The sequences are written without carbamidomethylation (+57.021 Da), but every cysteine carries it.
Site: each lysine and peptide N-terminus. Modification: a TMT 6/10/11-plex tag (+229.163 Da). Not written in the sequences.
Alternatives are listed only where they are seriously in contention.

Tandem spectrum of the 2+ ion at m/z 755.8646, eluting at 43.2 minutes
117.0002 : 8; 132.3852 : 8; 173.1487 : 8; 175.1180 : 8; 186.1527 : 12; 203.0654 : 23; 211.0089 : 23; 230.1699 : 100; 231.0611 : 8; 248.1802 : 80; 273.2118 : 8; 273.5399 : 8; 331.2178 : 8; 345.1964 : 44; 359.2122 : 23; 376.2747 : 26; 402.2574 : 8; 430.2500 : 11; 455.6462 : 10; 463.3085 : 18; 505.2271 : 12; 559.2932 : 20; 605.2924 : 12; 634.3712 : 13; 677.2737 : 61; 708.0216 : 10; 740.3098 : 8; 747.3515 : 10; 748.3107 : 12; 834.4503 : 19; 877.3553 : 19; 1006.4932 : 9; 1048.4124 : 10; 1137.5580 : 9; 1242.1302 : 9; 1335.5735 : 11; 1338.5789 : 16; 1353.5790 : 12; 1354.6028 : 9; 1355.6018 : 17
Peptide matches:
  DCGDAEGNSK	0.99
Mods: only the fixed ones
Molecular formula: C54[13C]8H101N15[15N]2O24S
Error: +0.7 ppm
Matched intensity: 48%
Bonds covered: 7 of 9
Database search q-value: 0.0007
Source protein: mRNA cap guanine-N(7) methyltransferase (RNMT, O43148)
Location: 94-103
Protein's organism: Homo sapiens
Precursor neutral mass: 1509.715 Da
Stretches of unproven order: G3-D4, G7-N8
Peak assignments: [(376.2747, "y1+ +K"), (463.3085, "y2+ +S"), (634.3712, "y4+ +GN"), (834.4503, "y6+ +AE"), (1006.4932, "y8+ +GD"), (345.1964, "b1+ +D"), (505.2271, "b2+ +C"), (677.2737, "b4+ +GD"), (748.3107, "b5+ +A"), (877.3553, "b6+ +E"), (1048.4124, "b8+ +GN"), (747.3515, "parent-NH3++"), (230.1699, "whole tag")]

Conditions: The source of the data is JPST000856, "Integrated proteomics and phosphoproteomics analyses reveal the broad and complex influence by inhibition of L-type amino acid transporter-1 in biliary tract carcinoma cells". Organism(s): Homo sapiens. Recorded for this sample: strain: HuCCT1; material: biliary tract cancer cells; extract: whole proteome. Enzyme: trypsin. MS used: Q Exactive.